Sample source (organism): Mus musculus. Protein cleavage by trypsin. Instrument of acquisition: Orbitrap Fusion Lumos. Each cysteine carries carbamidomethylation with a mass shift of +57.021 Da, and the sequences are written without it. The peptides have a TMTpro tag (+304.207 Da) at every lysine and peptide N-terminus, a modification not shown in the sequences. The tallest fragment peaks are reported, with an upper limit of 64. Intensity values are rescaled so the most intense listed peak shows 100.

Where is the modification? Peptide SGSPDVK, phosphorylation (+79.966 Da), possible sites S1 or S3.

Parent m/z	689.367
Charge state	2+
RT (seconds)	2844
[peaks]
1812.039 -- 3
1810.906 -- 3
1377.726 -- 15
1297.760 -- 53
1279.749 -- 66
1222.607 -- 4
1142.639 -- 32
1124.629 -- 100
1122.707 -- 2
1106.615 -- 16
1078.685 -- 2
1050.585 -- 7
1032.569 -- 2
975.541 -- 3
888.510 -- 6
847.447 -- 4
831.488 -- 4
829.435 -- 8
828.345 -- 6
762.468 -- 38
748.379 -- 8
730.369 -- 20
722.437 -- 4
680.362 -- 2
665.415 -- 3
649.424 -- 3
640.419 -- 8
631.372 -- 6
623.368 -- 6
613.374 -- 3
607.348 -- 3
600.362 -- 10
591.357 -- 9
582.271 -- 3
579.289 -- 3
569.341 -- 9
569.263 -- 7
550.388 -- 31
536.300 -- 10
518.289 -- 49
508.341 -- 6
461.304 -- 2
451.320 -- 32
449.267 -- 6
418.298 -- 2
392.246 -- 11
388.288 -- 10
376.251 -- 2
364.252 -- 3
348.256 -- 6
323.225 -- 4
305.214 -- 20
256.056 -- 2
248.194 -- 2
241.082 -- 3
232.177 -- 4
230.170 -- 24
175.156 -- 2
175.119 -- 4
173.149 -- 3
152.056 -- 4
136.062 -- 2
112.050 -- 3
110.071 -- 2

There is a fit between b1 at 392.246 and b2 at 449.267 and S3, and none between b1 at 392.246 and b2 at 449.267 and S1. The modification resides on S3; written in full, SGS[Phospho]PDVK.

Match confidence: almost certain
Peak labels: y1 = 451.320, y2 = 550.388, y3 = 665.415, y4 = 762.468, b1 = 392.246, b2 = 449.267, b5 = 828.345, y5-H3PO4 = 831.488, y6-H3PO4 = 888.510, b3-H3PO4 = 518.289, b5-H3PO4 = 730.369, b6-H3PO4 = 829.435, a1 = 364.252, prec-H2O++ = 680.362, prec = 1377.726, cleaved tag = 305.214